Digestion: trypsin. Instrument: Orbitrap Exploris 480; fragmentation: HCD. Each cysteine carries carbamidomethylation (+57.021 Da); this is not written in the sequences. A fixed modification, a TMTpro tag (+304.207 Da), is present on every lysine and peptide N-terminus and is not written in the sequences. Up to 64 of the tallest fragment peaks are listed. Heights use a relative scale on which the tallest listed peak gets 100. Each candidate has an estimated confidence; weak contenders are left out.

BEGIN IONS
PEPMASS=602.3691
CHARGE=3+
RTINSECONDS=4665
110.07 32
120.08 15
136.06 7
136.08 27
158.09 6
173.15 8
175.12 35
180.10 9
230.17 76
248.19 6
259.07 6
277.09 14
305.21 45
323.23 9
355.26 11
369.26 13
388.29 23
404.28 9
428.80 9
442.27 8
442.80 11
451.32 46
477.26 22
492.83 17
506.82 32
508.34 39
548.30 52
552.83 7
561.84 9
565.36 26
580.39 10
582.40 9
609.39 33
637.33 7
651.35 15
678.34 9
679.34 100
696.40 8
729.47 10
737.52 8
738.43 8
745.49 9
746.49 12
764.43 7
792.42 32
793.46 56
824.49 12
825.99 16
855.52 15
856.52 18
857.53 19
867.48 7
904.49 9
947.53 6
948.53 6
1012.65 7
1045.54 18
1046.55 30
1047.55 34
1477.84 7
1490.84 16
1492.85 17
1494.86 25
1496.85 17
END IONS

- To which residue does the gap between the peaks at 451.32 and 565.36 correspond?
  The gap comes to 114.04. The residue that fits is asparagine (N), residue mass 114.04.

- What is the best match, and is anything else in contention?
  {"KFQPMNK": "99%"}

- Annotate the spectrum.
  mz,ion
451.32,y1
565.36,y2
696.40,y3
793.46,y4
737.52,b1
369.26,b1(2+)
442.80,b2(2+)
1012.65,b3
506.82,b3(2+)
904.49,y5-17
120.08,immonium F
305.21,cleaved tag
Likely interfering peptide: GDAMIM[Oxidation]EETGK, charge 3, m/z 602.65; its peaks: b2 477.26, y2 508.34, b3 548.30, y3 609.39, b4 679.34, y4 738.43, b5 792.42, y5 867.48